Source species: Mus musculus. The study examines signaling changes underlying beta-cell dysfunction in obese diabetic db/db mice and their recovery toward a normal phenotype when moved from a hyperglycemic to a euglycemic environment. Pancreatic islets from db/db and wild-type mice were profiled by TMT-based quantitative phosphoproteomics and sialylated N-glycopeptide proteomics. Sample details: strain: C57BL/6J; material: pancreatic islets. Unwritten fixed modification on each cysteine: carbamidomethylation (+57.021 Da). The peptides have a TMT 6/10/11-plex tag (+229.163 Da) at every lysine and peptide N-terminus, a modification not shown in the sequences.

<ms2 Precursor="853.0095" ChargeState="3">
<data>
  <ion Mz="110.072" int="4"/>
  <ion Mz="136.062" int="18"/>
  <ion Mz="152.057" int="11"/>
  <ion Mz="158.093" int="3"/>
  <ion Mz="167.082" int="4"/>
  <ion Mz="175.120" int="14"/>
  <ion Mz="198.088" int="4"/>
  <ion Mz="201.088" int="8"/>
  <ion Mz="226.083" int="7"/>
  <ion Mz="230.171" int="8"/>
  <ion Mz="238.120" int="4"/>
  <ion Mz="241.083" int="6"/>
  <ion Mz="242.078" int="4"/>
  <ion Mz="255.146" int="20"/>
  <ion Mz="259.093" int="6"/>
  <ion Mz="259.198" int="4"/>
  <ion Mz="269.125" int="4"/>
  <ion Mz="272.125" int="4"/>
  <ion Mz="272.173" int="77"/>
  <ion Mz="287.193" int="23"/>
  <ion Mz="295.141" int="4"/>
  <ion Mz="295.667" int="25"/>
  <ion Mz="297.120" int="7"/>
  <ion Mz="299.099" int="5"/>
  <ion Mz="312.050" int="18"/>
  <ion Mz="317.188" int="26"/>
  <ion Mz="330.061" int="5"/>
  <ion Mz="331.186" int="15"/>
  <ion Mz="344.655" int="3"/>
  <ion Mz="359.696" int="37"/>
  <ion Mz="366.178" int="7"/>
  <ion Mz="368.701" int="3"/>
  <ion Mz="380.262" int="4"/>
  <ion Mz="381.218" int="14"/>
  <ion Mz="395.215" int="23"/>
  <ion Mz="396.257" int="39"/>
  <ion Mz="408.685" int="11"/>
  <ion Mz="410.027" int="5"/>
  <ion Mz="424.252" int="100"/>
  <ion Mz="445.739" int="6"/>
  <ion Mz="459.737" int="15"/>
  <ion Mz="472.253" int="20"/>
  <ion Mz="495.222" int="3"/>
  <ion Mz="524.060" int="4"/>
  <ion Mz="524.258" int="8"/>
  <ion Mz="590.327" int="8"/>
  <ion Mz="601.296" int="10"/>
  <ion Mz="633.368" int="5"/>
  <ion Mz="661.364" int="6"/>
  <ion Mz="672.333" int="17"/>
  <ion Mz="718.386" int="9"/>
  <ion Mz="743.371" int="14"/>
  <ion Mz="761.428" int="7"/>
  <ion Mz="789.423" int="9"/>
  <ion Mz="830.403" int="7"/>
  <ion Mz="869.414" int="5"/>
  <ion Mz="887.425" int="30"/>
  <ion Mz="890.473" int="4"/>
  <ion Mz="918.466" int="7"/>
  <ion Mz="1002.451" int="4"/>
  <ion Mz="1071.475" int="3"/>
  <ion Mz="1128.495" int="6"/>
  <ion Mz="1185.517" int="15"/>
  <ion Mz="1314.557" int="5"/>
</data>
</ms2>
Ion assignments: 175.120 -> y1, 272.173 -> y2, 472.253 -> y4, 601.296 -> y5, 672.333 -> y6, 743.371 -> y7, 830.403 -> y8, 1002.451 -> y10, 287.193 -> b1, 424.252 -> b2, 344.655 -> b4(2+), 408.685 -> b6(2+), 158.093 -> y1-NH3, 255.146 -> y2-NH3, 1071.475 -> y11-H3PO4, 1128.495 -> y12-H3PO4, 1185.517 -> y13-H3PO4, 1314.557 -> y14-H3PO4, 590.327 -> b4-H3PO4, 295.667 -> b4-H3PO4(2+), 661.364 -> b5-H3PO4, 331.186 -> b5-H3PO4(2+), 718.386 -> b6-H3PO4, 359.696 -> b6-H3PO4(2+), 789.423 -> b7-H3PO4, 395.215 -> b7-H3PO4(2+), 918.466 -> b8-H3PO4, 459.737 -> b8-H3PO4(2+), 524.258 -> b9-H3PO4(2+), 259.198 -> a1, 396.257 -> a2, 201.088 -> int. AE, 241.083 -> int. EE-H2O, 259.093 -> int. EE, 272.125 -> int. AAE, 110.072 -> immonium H, 230.171 -> intact tag
Match: GHPS[Phospho]AGAEEEGGS[Phospho]DGSAAEAEPR, 99%
PTMs: phosphorylation on S4 and phosphorylation on S13 | Organism: Mus musculus | Residues the ladder does not order: P3-S4, A5-G6, A7-S13, D14-G15, A20-E21